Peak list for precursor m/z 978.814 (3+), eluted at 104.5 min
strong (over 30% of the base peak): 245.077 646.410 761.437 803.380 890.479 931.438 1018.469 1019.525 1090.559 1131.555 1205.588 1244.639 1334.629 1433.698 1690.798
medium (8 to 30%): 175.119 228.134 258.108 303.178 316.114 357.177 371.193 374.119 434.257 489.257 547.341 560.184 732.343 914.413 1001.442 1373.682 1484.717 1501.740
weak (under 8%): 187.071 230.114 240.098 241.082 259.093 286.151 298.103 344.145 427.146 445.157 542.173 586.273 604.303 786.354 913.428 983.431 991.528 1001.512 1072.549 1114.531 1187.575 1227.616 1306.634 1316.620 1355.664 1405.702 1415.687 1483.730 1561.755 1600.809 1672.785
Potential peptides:
* (+304.21)-ELVDEEADEVQELLSQAENWQR, high, 99%
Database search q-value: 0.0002
Neutral mass: 2933.420 Da
Ion assignments: {"175.119": "y1", "303.178": "y2", "489.257": "y3", "732.343": "y5", "803.380": "y6", "931.438": "y7", "1018.469": "y8", "1131.555": "y9", "1244.639": "y10", "1373.682": "y11", "1501.740": "y12", "1600.809": "y13", "434.257": "b1", "547.341": "b2", "646.410": "b3", "761.437": "b4", "890.479": "b5", "1019.525": "b6", "1090.559": "b7", "1205.588": "b8", "1334.629": "b9", "1433.698": "b10", "1561.755": "b11", "1690.798": "b12", "286.151": "y2-NH3", "586.273": "y4-NH3", "786.354": "y6-NH3", "913.428": "y7-H2O", "914.413": "y7-NH3", "1001.442": "y8-NH3", "1114.531": "y9-NH3", "1227.616": "y10-NH3", "1355.664": "y11-H2O", "1483.730": "y12-H2O", "1484.717": "y12-NH3", "1001.512": "b6-H2O", "1072.549": "b7-H2O", "1187.575": "b8-H2O", "1316.620": "b9-H2O", "1415.687": "b10-H2O", "1672.785": "b12-H2O", "991.528": "a6", "1306.634": "a9", "1405.702": "a10", "187.071": "int AD", "228.134": "int VQ", "230.114": "int QE-CO", "240.098": "int QE-H2O", "241.082": "int EE-H2O", "245.077": "int DE", "258.108": "int QE", "259.093": "int EE", "298.103": "int EAD-H2O", "316.114": "int EAD", "344.145": "int VDE", "357.177": "int EVQ", "371.193": "int QEL", "374.119": "int DEE", "445.157": "int DEEA"}

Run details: The sample was sourced from Rattus norvegicus. Conditions of this sample: material: hippocampus; time: aged (70 weeks old at start); tmt mix: ethanol gavage and water gavage rats; fraction: 8. The digestion used trypsin. For these measurements the instrument was Q Exactive HF.